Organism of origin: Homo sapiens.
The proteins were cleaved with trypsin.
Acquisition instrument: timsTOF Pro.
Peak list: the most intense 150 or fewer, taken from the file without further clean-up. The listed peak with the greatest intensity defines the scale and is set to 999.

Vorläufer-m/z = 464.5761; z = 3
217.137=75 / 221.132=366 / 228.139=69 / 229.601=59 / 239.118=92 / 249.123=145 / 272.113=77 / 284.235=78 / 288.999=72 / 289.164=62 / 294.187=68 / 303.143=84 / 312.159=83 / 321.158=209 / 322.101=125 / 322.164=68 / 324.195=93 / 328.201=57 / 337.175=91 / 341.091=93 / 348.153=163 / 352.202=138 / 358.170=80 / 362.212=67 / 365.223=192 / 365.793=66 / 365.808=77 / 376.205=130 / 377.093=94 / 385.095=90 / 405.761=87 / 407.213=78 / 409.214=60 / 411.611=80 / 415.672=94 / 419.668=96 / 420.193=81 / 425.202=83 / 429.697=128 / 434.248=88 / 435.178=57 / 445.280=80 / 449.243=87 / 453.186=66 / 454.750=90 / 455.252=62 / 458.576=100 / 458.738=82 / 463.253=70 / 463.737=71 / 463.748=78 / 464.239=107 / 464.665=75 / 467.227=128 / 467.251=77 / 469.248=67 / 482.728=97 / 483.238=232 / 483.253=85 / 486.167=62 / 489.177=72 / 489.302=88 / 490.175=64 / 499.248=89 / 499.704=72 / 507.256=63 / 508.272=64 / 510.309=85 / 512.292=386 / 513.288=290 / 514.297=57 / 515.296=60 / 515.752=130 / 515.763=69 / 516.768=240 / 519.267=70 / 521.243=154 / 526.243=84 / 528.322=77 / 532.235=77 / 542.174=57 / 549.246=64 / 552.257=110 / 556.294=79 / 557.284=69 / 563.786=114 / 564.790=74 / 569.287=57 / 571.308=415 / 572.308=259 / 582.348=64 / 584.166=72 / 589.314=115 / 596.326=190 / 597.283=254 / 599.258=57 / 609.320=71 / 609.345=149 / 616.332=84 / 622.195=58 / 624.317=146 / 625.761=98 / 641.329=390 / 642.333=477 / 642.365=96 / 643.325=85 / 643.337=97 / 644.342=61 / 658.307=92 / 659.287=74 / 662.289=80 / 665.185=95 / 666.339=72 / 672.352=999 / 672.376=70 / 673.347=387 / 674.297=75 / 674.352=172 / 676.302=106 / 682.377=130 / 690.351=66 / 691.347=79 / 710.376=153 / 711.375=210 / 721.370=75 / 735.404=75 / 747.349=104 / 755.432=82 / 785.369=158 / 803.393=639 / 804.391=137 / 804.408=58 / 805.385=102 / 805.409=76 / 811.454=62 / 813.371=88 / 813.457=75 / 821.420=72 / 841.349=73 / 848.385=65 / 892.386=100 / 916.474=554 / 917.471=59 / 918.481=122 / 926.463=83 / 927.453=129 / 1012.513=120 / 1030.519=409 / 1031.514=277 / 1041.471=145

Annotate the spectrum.
321.158,y2
434.248,y3
571.308,y4
672.352,y5
803.393,y6
916.474,y7
458.738,y7++
1030.519,y8
515.752,y8++
249.123,b2
362.212,b3
821.420,b7
785.369,y6-H2O
1012.513,y8-H2O
507.256,y8-NH3++
563.786,y9-NH3++
804.408,b7-NH3
221.132,a2
458.576,prec-H2O+++
483.238,int. LMTH
526.243,int. THIC(+71.04)
322.164,y2 M+1
572.308,y4 M+1
804.391,y6 M+1
917.471,y7 M+1
1031.514,y8 M+1

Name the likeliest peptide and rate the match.
TFINLMTHIC(+71.04)K
Reliability: 99%
Not ruled out: none in contention

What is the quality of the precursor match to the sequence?
The calculated m/z equals 464.5773; accordingly, the error equals -2.6 ppm.

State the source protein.
V-type proton ATPase subunit H (ATP6V1H, Q9UI12), residues 76 to 86.